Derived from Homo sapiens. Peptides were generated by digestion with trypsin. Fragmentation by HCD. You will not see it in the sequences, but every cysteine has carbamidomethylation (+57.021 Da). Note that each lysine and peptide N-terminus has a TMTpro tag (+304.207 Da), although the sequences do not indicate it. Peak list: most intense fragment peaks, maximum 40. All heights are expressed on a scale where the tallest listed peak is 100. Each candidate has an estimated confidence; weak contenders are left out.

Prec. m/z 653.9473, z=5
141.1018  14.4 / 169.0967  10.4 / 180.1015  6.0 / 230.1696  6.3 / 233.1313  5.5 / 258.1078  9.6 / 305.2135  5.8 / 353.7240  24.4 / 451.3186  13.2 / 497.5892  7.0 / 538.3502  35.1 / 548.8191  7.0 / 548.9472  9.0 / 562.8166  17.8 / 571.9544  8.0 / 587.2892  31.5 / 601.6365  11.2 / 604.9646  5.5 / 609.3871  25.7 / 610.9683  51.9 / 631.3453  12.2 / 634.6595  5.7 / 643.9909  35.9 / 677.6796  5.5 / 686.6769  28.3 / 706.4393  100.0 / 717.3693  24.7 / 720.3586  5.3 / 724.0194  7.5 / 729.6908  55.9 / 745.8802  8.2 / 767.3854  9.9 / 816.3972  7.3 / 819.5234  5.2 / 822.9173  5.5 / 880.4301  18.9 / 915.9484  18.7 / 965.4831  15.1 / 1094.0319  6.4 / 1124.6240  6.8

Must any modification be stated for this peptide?
Yes, this peptide carries deamidation on N15 and oxidation on M21.

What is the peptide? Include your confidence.
GRPAPGFHHGDGPGN(deam)AVQEIM(ox)IPASK
Estimated confidence: near certain
Next best: n/a

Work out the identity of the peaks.
141.10: int. PA-CO; 169.10: int. PA; 258.11: int. QE; 305.21: intact tag; 353.72: y4²⁺; 451.32: y1; 497.59: b12³⁺; 538.35: y2; 548.95: b14³⁺; 562.82: b8²⁺; 587.29: b15³⁺; 609.39: y3; 610.97: b16³⁺; 631.35: b9²⁺; 643.99: b17³⁺; 686.68: b18³⁺; 706.44: y4; 717.37: b11²⁺; 729.69: b19³⁺; 745.88: b12²⁺; 767.39: b20³⁺; 816.40: b21³⁺; 819.52: y5; 822.92: b14²⁺; 880.43: b15²⁺; 915.95: b16²⁺; 965.48: b17²⁺; 1094.03: b19²⁺; 1124.62: b8

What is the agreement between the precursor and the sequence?
A theoretical m/z of 653.9465 puts the error at +1.3 ppm.

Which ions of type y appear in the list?
y1, y2, y3, y4 and y5.

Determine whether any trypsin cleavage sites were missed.
It has none.